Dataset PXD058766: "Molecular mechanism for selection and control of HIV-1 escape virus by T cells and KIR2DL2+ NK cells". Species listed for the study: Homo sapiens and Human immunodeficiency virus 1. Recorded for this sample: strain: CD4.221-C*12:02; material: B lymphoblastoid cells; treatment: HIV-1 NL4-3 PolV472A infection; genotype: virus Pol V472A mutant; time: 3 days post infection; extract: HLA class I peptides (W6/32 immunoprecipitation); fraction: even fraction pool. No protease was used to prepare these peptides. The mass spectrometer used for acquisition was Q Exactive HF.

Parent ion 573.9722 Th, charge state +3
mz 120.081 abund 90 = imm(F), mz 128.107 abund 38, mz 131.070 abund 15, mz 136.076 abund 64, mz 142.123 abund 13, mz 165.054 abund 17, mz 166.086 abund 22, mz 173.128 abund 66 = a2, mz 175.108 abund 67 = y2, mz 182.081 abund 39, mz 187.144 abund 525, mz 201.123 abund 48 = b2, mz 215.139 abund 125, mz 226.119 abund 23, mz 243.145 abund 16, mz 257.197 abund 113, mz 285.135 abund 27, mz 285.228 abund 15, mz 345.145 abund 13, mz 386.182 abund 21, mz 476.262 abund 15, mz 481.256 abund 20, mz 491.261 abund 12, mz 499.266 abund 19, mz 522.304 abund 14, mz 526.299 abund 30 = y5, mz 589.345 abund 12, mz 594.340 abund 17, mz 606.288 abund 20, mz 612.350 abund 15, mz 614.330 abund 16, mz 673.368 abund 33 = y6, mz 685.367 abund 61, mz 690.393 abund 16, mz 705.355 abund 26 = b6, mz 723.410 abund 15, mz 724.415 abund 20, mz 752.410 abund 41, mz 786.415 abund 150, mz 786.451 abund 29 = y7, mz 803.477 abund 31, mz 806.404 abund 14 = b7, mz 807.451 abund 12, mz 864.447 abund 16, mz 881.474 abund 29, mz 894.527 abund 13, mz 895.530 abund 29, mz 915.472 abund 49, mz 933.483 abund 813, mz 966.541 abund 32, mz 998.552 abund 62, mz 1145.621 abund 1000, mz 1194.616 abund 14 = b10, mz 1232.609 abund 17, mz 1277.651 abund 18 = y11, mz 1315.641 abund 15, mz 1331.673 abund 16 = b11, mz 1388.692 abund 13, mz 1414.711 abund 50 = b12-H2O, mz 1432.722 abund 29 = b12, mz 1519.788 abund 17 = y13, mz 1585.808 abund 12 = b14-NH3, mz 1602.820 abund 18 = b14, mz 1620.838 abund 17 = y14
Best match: VTNKFDTQLFHTIGV (probable, 90%)
Molecular formula: C79H122N20O23
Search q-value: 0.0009
Protein: Ras-related protein Rab-9A (RAB9A, P51151)
Position in protein: 28-42
Taxon: Homo sapiens
Neutral mass: 1718.895 Da
Residues the ladder does not order: N3-K4, F5-D6
Likely interfering peptide: TIFTARLYY, 2+, precursor 574.31. Ions: y1 182.081, b2 215.139, y2 345.145, y4 614.330, y5 685.367, b6 690.393, y6 786.415, b7 803.477, y7 933.483, b8 966.541